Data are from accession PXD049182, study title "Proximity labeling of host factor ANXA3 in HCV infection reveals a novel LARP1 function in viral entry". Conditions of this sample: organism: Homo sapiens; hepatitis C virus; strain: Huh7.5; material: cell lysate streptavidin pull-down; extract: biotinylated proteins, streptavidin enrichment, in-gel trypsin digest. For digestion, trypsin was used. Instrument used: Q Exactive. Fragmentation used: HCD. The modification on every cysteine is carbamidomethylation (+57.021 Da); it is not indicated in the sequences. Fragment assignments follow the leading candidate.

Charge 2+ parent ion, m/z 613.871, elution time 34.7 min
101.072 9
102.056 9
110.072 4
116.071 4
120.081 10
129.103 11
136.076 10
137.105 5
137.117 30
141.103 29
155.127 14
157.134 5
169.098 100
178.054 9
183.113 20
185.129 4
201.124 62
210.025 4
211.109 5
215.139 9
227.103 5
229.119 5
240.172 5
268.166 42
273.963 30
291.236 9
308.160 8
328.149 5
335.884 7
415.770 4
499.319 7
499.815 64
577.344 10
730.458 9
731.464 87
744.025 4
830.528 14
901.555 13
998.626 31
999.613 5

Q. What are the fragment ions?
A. 155.127 = y(1)+, 291.236 = y(2)+, 731.464 = y(6)+, 830.528 = y(7)+, 415.770 = y(7)++, 998.626 = y(9)+, 499.815 = y(9)++, 229.119 = b(2)+, 137.117 = y(1)-H2O+, 211.109 = b(2)-H2O+, 308.160 = b(3)-H2O+, 102.056 = a(1)+, 201.124 = a(2)+, 141.103 = int. PA-CO, 169.098 = int. PA, 215.139 = int. TL, 227.103 = int. PE, 268.166 = int. VPA, 328.149 = int. PET, 577.344 = int. PETLK[+8.0142]

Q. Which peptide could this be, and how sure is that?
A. EVPAVPETLK[+8.0142]K[+8.0142] 99%

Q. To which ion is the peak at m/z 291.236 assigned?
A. m/z 291.236, ion y(2)+, the last 2 residues (KK), charge 1+.

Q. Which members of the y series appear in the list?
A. y1, y2, y6, y7 and y9.